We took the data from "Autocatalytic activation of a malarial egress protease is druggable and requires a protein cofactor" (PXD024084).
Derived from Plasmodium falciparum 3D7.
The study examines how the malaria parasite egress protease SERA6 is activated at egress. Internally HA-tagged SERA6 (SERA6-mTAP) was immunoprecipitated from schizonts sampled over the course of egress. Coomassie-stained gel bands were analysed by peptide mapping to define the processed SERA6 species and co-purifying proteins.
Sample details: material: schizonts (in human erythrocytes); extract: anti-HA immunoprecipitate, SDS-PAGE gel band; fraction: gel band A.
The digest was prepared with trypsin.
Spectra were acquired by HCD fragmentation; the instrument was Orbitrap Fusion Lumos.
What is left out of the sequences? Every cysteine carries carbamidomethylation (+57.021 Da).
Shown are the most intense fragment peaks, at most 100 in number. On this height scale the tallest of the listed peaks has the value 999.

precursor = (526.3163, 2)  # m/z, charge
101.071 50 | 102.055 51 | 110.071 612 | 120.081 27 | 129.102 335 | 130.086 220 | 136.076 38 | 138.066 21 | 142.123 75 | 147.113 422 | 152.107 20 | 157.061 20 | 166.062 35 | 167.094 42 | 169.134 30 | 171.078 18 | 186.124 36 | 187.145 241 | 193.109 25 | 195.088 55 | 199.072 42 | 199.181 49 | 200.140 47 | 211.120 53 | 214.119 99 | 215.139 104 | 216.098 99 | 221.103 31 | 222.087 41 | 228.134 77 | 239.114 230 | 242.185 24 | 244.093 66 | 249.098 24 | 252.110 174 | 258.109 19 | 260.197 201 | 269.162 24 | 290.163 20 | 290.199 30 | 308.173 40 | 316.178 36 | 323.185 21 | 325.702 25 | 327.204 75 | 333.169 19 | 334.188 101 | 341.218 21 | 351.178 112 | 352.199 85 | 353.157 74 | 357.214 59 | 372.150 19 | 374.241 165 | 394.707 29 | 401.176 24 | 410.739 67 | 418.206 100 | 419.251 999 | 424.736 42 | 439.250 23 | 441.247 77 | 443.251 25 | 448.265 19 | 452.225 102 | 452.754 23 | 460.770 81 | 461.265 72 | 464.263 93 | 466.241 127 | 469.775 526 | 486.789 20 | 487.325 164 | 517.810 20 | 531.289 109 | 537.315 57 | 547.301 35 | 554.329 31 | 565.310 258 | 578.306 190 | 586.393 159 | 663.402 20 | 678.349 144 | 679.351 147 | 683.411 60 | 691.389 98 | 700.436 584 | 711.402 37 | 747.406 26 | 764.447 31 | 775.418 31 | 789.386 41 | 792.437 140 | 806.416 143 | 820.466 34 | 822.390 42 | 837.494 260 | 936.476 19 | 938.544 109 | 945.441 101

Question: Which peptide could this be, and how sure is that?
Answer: ITHNVLNLK
Estimated confidence: 0.99

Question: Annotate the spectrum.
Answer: {"y7^2": 419.251, "imm H": 110.071, "y6": 700.436, "y8^2": 469.775, "y1": 147.113, "y1-H2O": 129.102, "y7": 837.494, "b5": 565.310, "a2": 187.145, "TH internal": 239.114, "y1-NH3": 130.086, "y2": 260.197, "HN internal": 252.110, "y3": 374.241, "y4": 487.325, "y5": 586.393, "b7": 792.437, "b4": 466.241, "HNV internal": 351.178, "y8": 938.544, "b2": 215.139, "THNV internal": 452.225, "b3-H2O": 334.188, "NV internal": 214.119, "HNVL internal": 464.263, "b3": 352.199, "y8-H2O^2": 460.770, "LN internal": 228.134, "NVLN internal": 441.247, "NVL internal": 327.204, "THN internal": 353.157, "y8-NH3^2": 461.265, "y7-NH3^2": 410.739, "y6-NH3": 683.411, "y3-NH3": 357.214, "a5": 537.315, "TH-CO internal": 211.120, "LN-CO internal": 200.140, "NV-CO internal": 186.124, "b5-H2O": 547.301, "y7-NH3": 820.466, "b7-NH3": 775.418, "TH-H2O internal": 221.103, "a7": 764.447, "y2-H2O": 242.185, "LNL internal": 341.218}